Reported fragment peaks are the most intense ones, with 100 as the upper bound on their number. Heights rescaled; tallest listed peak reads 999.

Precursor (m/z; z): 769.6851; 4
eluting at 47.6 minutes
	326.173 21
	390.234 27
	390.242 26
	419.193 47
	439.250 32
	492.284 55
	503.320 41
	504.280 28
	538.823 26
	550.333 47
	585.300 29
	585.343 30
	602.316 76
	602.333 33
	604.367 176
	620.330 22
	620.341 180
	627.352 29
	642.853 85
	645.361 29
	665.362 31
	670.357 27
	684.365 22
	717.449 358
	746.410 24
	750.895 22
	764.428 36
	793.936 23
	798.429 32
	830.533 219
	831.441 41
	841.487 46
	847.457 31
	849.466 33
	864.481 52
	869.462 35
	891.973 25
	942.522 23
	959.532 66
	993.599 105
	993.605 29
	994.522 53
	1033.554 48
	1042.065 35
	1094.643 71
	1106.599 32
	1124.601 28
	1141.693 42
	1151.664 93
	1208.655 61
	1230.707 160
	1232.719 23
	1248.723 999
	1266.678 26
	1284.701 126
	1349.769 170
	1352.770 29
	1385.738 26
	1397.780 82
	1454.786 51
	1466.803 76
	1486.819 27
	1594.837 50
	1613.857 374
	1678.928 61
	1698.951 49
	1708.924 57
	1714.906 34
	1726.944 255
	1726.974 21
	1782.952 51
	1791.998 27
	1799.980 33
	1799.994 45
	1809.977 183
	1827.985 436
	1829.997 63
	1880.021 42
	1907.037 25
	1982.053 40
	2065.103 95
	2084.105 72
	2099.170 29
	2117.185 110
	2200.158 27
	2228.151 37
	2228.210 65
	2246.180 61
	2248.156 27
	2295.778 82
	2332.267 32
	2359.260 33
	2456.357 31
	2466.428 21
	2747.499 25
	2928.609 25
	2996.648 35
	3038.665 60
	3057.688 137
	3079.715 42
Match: KSIYQPNKPIDISELTPGTYILTIKDK
Certainty: 99%
Competing matches: none
Modified residues: none
Formula: C141H231N33O43
Calculated mass: 3074.6904 Da
Mass error: +6.8 ppm
Explained intensity: 75%
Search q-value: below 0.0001
Neutral mass: 3074.711 Da
Order not shown by the fragments: K1-I3, P6-N7, P9-I10, S13-E14, K25-K27
Peak annotations: {"int(PID)": 326.173, "y3": 390.234, "int(YIL)": 390.242, "int(PGTY)": 419.193, "b4": 492.284, "y4": 503.320, "y9-H2O++": 538.823, "int(PNKPI)": 550.333, "b10++": 585.343, "b5-H2O": 602.333, "y5": 604.367, "b5": 620.341, "b11++": 642.853, "int(PGTYIL)": 645.361, "int(PNKPID)": 665.362, "y6": 717.449, "b14-H2O++": 798.429, "y7": 830.533, "b7": 831.441, "b8-NH3": 942.522, "b8": 959.532, "y8": 993.599, "b19-NH3++": 1033.554, "b19++": 1042.065, "y9": 1094.643, "y10": 1151.664, "y11-H2O": 1230.707, "y11": 1248.723, "b11-H2O": 1266.678, "b11": 1284.701, "y12": 1349.769, "b12": 1397.780, "b13-H2O": 1466.803, "b14": 1613.857, "y15": 1678.928, "a15": 1698.951, "b15-H2O": 1708.924, "b15": 1726.944, "y16": 1791.998, "a16": 1799.994, "b16-H2O": 1809.977, "b16": 1827.985, "y17": 1907.037, "b18": 1982.053, "b19-H2O": 2065.103, "y19-H2O": 2099.170, "y19": 2117.185, "b20-H2O": 2228.151, "y20-NH3": 2228.210, "b20": 2246.180, "b21": 2359.260, "y22": 2456.357, "y24": 2747.499}

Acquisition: The sample under study is from Chryseobacterium nematophagum. Recorded for this sample: material: culture supernatant (secreted proteins); genotype: wild type; time: overnight culture; extract: TCA precipitation. Proteolysis: trypsin. Measurements were performed with timsTOF HT as the instrument.